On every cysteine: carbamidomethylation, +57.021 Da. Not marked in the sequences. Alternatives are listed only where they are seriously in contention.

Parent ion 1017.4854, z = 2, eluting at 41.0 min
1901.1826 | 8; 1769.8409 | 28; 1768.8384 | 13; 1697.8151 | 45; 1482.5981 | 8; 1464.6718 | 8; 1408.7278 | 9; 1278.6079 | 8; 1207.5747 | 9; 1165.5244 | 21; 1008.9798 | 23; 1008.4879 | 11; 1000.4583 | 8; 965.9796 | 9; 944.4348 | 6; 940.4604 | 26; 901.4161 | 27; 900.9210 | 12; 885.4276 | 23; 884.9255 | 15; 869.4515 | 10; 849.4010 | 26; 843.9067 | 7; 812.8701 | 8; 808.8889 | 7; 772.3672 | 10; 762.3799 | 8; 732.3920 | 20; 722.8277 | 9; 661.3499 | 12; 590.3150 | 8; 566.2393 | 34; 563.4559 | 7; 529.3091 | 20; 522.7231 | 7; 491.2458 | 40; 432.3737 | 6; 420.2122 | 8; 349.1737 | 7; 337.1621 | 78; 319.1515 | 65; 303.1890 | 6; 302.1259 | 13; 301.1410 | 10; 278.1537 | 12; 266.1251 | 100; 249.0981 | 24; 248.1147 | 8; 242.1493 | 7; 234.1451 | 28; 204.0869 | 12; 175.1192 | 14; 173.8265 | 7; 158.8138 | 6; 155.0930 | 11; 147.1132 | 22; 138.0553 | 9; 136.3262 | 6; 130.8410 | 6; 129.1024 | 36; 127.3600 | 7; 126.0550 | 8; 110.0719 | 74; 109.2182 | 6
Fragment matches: y1 = 147.1132 | y2 = 234.1451 | y3 = 349.1737 | y4 = 420.2122 | y5 = 491.2458 | y6 = 590.3150 | y7 = 661.3499 | y8 = 732.3920 | y9 = 869.4515 | y17 = 1697.8151 | y17^2 = 849.4010 | y18 = 1768.8384 | y18^2 = 884.9255 | b2 = 266.1251 | b3 = 337.1621 | b11 = 1165.5244 | b14^2 = 722.8277 | b15^2 = 772.3672 | b18^2 = 900.9210 | b19^2 = 944.4348 | y1-H2O = 129.1024 | b2-H2O = 248.1147 | b2-NH3 = 249.0981 | b3-H2O = 319.1515 | precursor-H2O^2 = 1008.4879 | precursor-NH3^2 = 1008.9798 | AAV internal = 242.1493 | imm(H) = 110.0719 | y18^2+i = 885.4276
Peptide: HQAPCGPQAFAHAAVAADSK, probability 99%
Chemical formula: C87H132N28O27S | Calculated mass: 2032.9537 Da | Error: +1.2 ppm | Bond coverage: 11 of 19 | Protein's organism: Homo sapiens | Observed mass: 2032.956 Da | Residues whose order the peaks leave open: H1-Q2, P4-A11

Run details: Sample source (organism): Homo sapiens. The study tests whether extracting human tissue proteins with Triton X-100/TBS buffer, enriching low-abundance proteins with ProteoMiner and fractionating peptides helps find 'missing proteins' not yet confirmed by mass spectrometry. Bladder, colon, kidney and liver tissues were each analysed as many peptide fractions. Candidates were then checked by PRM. Recorded for this sample: material: kidney tissue; method: LC-MS/MS, Q Exactive HF. The protease here was trypsin. Fragmentation | HCD.